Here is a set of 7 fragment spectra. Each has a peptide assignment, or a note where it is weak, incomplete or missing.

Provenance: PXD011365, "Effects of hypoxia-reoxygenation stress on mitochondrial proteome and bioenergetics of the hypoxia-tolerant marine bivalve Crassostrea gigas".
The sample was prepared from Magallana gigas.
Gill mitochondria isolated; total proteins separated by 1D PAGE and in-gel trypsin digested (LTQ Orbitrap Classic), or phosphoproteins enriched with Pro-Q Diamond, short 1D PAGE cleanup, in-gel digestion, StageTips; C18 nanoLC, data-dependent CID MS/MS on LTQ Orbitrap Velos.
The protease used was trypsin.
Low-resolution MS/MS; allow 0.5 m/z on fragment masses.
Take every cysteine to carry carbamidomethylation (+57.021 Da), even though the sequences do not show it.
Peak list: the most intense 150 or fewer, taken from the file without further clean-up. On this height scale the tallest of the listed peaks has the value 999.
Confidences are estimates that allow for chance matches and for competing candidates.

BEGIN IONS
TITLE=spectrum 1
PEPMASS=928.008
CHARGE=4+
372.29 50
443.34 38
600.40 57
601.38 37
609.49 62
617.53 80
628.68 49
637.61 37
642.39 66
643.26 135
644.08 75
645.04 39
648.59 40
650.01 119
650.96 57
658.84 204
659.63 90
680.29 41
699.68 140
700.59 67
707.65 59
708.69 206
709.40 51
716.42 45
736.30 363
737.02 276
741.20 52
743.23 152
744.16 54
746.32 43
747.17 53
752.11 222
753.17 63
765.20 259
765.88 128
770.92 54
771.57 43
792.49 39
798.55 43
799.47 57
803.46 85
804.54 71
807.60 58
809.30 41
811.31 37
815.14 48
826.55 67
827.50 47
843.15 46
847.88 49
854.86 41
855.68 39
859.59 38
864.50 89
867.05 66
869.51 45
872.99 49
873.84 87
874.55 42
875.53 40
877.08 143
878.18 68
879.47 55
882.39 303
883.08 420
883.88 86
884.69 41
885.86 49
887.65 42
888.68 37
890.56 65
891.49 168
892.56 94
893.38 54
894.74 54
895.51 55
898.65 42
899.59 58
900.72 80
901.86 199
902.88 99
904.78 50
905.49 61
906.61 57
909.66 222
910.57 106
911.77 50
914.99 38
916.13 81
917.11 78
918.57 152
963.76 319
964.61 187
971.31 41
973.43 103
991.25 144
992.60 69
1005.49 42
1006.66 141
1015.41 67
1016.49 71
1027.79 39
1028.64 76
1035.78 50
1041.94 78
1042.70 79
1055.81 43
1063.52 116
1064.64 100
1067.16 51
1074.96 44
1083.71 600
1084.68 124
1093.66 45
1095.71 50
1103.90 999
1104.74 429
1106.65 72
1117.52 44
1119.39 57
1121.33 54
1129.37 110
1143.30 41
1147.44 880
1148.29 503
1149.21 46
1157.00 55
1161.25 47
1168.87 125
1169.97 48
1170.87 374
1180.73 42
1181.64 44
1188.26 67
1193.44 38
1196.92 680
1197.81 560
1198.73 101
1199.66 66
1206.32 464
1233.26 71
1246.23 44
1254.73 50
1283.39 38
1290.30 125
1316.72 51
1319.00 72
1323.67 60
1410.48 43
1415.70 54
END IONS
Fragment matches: no ion series assigned
Match: unassigned
Neutral mass: 3708.003 Da

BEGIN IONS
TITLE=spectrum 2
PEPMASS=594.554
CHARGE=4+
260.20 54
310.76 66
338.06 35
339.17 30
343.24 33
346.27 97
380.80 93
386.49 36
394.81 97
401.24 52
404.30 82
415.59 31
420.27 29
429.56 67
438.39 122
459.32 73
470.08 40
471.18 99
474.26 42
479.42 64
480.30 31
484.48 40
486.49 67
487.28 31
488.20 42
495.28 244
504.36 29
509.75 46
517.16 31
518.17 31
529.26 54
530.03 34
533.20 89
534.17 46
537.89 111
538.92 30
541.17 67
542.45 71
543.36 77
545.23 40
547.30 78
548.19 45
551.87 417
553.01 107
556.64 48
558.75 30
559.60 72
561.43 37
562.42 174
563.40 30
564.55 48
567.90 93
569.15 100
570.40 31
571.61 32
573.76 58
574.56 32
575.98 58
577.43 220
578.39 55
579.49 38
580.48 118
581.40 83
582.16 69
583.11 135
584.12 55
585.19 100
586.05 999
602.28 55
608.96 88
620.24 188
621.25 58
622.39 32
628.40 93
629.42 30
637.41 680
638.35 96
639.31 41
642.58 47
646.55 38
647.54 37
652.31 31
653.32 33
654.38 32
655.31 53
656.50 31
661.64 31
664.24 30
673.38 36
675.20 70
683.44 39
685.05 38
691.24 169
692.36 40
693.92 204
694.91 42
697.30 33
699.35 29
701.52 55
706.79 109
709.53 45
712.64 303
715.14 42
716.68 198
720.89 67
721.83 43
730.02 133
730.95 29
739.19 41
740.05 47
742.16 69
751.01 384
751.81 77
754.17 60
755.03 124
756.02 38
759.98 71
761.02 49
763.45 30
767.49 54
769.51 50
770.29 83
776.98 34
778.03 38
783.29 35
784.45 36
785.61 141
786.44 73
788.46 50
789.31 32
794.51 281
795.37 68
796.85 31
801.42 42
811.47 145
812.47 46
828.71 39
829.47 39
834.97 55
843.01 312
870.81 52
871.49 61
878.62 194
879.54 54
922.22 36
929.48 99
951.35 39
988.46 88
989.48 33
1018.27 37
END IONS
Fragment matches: no ion series assigned
Match: unidentified
Neutral mass: 2374.187 Da

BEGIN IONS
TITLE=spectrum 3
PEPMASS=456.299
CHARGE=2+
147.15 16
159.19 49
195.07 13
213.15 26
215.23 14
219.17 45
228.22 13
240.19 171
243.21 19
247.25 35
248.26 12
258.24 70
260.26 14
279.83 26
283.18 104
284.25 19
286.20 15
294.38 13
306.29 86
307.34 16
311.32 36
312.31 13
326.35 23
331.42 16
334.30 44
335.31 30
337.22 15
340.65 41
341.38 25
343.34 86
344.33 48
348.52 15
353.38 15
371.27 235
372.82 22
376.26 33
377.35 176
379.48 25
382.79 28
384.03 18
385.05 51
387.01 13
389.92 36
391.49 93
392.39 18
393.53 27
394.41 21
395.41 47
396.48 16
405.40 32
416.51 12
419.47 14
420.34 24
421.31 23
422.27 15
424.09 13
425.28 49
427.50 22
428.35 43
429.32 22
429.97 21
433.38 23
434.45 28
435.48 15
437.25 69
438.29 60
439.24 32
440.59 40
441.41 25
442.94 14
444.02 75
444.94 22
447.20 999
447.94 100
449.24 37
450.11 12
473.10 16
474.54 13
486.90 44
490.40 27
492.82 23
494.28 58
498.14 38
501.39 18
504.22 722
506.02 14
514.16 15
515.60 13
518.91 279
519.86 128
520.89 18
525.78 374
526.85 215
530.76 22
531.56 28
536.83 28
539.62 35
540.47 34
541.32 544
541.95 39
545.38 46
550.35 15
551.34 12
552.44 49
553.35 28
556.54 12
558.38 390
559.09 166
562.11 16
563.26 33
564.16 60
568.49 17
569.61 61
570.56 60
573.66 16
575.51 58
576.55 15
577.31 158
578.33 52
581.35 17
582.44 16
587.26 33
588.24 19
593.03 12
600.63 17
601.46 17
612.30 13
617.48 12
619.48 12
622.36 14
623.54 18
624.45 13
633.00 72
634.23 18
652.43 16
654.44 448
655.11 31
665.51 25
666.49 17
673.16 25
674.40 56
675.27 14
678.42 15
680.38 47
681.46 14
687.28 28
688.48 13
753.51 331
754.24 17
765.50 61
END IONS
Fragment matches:
- 541.32: y5
- 654.44: y6
- 753.51: y7
- 377.35: y7 2+
- 371.27: b4
- 765.50: b8
- 240.19: b3-H2O
- 447.20: precursor-H2O 2+
Match: GTVLPLAIK
Reliability: 0.80
Other contenders: none of these (confidence 0.20)
Neutral mass: 910.583 Da

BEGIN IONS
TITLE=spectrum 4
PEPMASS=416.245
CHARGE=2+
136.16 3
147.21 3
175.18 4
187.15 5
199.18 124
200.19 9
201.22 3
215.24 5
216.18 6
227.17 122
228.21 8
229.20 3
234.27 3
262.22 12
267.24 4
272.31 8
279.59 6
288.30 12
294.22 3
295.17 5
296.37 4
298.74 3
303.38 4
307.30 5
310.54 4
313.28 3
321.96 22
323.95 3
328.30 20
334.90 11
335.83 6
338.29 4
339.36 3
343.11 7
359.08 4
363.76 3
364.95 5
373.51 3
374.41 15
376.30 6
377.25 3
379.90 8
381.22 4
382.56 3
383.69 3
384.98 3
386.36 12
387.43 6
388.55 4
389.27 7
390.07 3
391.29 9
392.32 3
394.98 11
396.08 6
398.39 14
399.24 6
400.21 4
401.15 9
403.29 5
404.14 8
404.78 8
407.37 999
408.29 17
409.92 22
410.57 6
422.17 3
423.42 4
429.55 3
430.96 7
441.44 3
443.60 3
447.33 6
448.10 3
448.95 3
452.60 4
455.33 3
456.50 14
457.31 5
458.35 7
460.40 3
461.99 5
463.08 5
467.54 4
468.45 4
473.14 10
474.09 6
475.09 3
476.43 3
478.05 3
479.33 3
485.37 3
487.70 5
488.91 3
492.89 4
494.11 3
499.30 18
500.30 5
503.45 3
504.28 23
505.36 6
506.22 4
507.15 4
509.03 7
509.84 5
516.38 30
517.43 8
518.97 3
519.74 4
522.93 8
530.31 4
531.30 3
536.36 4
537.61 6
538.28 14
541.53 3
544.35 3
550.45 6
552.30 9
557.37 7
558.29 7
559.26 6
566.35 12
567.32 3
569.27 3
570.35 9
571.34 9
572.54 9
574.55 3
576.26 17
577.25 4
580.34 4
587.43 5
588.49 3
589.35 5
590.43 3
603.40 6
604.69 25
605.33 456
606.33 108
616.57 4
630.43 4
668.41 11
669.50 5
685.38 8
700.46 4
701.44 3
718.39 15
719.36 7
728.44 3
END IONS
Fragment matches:
- 504.28: y4
- 605.33: y5
- 227.17: b2
- 199.18: a2
- 407.37: precursor-H2O 2+
- 505.36: y4 isotope
- 606.33: y5 isotope
Match: LLTELDK
Reliability: 0.60
Other contenders: none of these (confidence 0.40)
Neutral mass: 830.475 Da

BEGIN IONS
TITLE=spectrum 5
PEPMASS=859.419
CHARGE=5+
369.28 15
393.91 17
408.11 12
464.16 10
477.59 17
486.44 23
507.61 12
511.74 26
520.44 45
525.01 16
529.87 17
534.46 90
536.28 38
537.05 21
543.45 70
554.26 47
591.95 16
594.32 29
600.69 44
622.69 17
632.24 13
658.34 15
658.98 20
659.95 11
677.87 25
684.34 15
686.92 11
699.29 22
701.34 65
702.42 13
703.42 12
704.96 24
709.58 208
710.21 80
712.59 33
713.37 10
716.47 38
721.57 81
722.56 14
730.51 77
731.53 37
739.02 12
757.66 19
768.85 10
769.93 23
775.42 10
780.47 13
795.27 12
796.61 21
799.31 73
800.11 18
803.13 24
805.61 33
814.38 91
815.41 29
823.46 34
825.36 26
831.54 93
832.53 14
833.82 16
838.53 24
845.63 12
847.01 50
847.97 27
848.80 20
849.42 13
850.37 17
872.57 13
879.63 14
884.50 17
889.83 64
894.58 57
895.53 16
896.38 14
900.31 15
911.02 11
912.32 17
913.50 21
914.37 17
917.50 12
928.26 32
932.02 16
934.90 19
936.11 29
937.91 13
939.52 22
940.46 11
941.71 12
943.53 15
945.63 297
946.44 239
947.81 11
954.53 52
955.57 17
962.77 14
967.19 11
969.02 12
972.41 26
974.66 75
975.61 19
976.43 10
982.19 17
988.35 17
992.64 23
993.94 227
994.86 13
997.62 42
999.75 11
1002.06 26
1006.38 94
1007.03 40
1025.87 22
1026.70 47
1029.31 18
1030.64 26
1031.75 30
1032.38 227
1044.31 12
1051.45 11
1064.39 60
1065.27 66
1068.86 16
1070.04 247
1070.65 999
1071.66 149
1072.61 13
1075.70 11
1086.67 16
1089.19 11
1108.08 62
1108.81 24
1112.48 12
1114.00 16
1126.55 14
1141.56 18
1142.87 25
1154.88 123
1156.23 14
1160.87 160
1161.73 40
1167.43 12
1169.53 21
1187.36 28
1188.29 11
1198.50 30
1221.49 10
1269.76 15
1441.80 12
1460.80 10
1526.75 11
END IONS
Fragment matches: no ion series assigned
Match: no confident match
Neutral mass: 4292.059 Da

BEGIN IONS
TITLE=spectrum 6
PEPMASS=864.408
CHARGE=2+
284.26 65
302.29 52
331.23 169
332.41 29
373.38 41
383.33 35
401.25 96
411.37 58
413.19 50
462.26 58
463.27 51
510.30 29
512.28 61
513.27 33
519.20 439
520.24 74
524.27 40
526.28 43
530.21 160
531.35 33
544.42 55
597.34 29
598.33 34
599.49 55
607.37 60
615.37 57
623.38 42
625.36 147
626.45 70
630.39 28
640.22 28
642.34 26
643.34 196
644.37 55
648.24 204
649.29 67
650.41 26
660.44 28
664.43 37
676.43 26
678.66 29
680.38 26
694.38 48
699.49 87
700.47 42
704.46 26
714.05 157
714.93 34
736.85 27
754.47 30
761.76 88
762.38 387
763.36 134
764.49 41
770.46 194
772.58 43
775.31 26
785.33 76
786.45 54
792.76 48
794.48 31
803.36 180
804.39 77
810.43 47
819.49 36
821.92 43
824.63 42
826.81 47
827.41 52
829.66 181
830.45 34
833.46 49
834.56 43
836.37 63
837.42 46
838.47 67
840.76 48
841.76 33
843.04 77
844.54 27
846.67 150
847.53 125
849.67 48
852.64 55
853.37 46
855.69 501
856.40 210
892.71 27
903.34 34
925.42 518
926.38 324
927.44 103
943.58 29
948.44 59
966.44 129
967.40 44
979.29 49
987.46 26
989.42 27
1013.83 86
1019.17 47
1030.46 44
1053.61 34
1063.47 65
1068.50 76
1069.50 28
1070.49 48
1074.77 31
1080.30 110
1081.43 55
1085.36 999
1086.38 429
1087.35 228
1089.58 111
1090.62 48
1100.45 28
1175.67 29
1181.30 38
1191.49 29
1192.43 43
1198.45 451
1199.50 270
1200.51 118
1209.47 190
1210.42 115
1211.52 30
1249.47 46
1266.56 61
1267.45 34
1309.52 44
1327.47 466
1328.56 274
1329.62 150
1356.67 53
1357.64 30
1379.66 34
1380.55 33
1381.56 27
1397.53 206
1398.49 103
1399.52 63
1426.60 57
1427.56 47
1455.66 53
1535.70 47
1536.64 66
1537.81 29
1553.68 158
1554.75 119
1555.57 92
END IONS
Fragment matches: no ion series assigned
Match: none found
Neutral mass: 1726.801 Da

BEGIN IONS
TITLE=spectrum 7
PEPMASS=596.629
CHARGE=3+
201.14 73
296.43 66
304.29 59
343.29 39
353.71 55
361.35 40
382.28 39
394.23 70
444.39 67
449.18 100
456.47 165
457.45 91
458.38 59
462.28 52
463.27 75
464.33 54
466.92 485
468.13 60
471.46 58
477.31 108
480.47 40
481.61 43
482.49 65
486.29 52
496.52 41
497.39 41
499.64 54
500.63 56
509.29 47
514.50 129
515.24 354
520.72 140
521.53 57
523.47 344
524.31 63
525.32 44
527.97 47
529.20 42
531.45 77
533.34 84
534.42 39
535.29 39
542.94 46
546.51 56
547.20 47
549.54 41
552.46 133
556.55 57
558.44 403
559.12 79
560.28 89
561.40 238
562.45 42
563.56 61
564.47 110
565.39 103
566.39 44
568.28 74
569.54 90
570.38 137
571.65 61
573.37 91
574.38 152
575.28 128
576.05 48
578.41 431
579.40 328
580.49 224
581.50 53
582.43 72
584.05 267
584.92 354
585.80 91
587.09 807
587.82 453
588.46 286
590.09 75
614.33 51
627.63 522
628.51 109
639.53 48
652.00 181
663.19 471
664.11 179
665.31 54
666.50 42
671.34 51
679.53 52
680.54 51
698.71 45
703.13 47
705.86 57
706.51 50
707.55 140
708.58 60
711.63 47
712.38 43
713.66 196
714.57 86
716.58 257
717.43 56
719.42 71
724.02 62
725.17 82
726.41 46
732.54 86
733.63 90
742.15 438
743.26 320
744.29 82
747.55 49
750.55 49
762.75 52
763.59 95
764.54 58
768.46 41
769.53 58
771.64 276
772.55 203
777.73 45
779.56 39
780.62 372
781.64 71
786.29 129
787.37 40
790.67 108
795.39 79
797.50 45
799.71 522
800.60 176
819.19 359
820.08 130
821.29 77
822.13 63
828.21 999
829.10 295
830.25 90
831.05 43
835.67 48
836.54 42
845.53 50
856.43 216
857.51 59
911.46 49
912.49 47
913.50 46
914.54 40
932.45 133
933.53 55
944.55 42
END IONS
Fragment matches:
- 463.27: y4
- 932.45: y8
- 466.92: y8 2+
- 523.47: y9 2+
- 587.82: y10 2+
- 652.00: y11 2+
- 716.58: y12 2+
- 780.62: y13 2+
- 558.44: y14 3+
- 486.29: b4
- 614.33: b5
- 856.43: b7
- 477.31: b8 2+
- 663.19: b11 2+
- 573.37: y5-H2O
- 857.51: b7 isotope
- 933.53: y8 isotope
Match: DLQEKELPEDKNMAK
Reliability: 0.90
Intensity explained: 20% | Bonds covered: 9 of 14 | From protein: EF-hand domain-containing protein (A0A8W8HVX8) | Neutral mass: 1786.865 Da